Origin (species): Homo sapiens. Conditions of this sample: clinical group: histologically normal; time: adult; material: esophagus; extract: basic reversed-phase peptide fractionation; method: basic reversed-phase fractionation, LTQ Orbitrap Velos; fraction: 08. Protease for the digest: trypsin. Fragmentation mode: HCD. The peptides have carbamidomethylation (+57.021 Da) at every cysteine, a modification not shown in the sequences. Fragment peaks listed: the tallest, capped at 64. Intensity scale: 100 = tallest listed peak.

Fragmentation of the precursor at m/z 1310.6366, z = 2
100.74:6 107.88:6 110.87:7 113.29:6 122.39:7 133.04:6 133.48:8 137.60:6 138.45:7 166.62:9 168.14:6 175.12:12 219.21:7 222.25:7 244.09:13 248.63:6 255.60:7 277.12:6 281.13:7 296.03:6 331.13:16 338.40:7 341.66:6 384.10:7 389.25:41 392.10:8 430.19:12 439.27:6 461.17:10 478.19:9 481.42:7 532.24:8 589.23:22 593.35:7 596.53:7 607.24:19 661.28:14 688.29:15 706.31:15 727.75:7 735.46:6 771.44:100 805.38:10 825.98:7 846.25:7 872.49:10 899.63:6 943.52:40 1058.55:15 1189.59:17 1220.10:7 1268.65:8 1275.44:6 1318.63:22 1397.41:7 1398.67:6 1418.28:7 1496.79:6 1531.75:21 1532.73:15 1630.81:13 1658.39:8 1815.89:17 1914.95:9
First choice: EFSNQ(deam)VVGQVNVEMDATPGIDLTR (tentative, 55%) / EFSN(deam)QVVGQVNVEMDATPGIDLTR (tentative, 40%)
The site of the modification is ambiguous.
Source protein: Keratin, type I cytoskeletal 13 (KRT13, P13646)
Peak assignments under the best match: 175.12 is y1+ | 244.09 is internal-NQ(deam) | 277.12 is b2+ | 331.13 is internal-SNQ(deam) | 389.25 is y3+ | 430.19 is internal-SNQ(deam)V | 461.17 is b4-NH3+ | 478.19 is b4+ | 589.23 is b5-H2O+ | 607.24 is b5+ | 688.29 is b6-H2O+ | 706.31 is b6+ | 771.44 is y7+ | 805.38 is b7+ | 872.49 is y8+ | 943.52 is y9+ | 1058.55 is y10+ | 1189.59 is y11+ | 1318.63 is y12+ | 1531.75 is y14+ | 1630.81 is y15+ | 1815.89 is y17+ | 1914.95 is y18+